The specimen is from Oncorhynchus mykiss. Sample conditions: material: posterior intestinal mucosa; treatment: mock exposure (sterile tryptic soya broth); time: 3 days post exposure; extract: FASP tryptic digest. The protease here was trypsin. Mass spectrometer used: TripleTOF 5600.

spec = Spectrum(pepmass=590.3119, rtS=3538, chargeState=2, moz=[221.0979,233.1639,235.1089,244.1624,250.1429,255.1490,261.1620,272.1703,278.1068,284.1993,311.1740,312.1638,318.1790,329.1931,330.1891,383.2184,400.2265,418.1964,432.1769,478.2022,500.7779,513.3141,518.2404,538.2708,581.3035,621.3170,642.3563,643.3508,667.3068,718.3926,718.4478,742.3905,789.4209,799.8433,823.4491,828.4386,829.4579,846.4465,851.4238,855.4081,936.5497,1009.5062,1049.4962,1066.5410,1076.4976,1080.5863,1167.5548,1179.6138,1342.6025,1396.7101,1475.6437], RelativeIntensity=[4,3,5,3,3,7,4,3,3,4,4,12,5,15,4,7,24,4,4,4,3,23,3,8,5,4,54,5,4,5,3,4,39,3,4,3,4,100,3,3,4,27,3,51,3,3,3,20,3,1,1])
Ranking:
- LGYGFELAGPR, probability 99%
Mods: none | Elemental formula: C55H82N14O15 | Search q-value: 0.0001 | Order taken from the database: P10-R11
Assigned peaks: y2-NH3 at 255.1490; y2 at 272.1703; y3-NH3 at 312.1638; y3 at 329.1931; y4 at 400.2265; y5 at 513.3141; b5 at 538.2708; prec-H2O 2+ at 581.3035; y6 at 642.3563; b6 at 667.3068; y7 at 789.4209; y8-H2O at 828.4386; y8 at 846.4465; b8 at 851.4238; y9 at 1009.5062; y10-NH3 at 1049.4962; y10 at 1066.5410; prec at 1179.6138